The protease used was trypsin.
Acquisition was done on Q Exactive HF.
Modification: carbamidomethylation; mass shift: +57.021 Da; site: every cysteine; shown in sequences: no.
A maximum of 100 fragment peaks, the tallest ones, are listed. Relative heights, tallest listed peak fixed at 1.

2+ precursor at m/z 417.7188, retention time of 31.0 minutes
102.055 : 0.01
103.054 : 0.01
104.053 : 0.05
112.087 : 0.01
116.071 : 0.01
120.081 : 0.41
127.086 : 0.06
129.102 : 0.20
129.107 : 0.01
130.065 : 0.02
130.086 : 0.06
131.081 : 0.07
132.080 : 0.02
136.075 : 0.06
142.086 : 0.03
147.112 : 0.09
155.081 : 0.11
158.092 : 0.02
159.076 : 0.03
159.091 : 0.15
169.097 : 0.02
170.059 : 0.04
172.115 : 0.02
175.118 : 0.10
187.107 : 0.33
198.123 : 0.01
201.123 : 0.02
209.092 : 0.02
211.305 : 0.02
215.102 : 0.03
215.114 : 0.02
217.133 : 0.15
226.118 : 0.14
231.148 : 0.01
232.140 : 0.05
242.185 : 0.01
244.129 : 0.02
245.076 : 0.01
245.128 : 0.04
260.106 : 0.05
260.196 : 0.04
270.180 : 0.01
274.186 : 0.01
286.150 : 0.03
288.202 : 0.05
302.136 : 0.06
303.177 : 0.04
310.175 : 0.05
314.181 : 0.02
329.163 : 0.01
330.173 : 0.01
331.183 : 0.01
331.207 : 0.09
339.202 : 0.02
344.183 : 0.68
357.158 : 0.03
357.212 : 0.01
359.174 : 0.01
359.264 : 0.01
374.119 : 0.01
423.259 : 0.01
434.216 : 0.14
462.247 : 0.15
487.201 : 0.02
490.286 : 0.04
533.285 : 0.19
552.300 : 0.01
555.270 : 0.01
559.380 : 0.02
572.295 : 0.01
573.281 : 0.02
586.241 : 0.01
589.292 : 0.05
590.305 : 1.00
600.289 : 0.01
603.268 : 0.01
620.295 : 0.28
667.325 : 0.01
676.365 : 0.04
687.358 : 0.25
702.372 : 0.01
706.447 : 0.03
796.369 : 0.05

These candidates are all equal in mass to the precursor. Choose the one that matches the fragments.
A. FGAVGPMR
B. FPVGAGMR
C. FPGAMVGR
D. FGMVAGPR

Which one? C, FPGAMVGR.

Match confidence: 99%
Peak annotations: 104.053 = Imm-M | 112.087 = Imm-R-NH3 | 120.081 = Imm-F | 127.086 = internal PG-CO | 155.081 = internal PG | 158.092 = y1-NH3 | 175.118 = y1 | 215.114 = y2-NH3 | 217.133 = a2 | 226.118 = internal PGA | 232.140 = y2 | 245.128 = b2 | 260.106 = internal GAM | 314.181 = y3-NH3 | 331.207 = y3 | 344.183 = y7++ | 357.158 = internal PGAM | 359.174 = internal GAMV | 462.247 = y4 | 533.285 = y5 | 573.281 = y6-NH3 | 590.305 = y6 | 687.358 = y7